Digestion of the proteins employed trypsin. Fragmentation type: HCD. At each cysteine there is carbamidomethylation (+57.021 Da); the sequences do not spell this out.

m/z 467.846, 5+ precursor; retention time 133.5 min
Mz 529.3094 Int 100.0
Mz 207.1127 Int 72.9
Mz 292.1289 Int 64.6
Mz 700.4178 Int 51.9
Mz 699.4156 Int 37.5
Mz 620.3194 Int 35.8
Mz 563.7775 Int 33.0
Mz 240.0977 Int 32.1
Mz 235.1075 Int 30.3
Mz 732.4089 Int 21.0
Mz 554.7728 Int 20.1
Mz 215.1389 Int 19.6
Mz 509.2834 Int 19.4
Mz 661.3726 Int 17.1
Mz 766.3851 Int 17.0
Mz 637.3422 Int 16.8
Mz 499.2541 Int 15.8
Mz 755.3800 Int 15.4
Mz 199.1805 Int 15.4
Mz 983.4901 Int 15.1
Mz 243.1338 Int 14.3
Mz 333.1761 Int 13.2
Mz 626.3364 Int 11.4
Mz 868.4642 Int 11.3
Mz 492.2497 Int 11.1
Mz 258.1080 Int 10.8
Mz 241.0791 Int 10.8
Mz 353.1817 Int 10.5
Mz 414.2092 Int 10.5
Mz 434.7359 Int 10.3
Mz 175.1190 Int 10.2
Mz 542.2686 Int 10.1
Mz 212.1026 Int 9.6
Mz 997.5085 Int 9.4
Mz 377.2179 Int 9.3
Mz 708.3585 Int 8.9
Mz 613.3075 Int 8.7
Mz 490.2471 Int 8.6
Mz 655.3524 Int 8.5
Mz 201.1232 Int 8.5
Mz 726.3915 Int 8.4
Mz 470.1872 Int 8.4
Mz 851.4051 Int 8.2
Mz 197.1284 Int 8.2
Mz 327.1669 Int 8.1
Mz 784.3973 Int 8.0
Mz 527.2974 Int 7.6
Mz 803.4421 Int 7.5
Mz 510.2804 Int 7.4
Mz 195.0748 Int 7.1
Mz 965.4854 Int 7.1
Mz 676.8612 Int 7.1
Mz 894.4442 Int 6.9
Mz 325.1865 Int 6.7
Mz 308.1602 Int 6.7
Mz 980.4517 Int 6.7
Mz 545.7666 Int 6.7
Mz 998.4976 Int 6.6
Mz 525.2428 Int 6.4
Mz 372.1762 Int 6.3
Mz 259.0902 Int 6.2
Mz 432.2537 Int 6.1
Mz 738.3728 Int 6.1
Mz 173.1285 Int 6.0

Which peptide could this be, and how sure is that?
  EQLRQEQALLEEIERHGEK	very strong, 99%

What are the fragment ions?
ion	m/z
b2-H2O	240.0977
b2-NH3	241.0791
b2	258.1080
y3	333.1761
b3-H2O	353.1817
internal LEE	372.1762
internal RQE	414.2092
y7(2+)	434.7359
y8-H2O(2+)	490.2471
b8(2+)	492.2497
y8(2+)	499.2541
b4-H2O	509.2834
b4	527.2974
internal RQEQ	542.2686
y9-H2O(2+)	554.7728
y9(2+)	563.7775
y10(2+)	620.3194
y5	626.3364
b5-H2O	637.3422
b5	655.3524
y11(2+)	676.8612
y6	755.3800
b6-H2O	766.3851
b6	784.3973
y7	868.4642
b7-H2O	894.4442
b8-H2O	965.4854
b8	983.4901
y8	997.5085

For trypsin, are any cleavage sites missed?
The count is 2, after R4 and R15.

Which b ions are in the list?
b2, b4, b5, b6 and b8.

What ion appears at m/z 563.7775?
The ion y9(2+) accounts for m/z 563.7775: the last 9 residues (EEIERHGEK), charge 2+.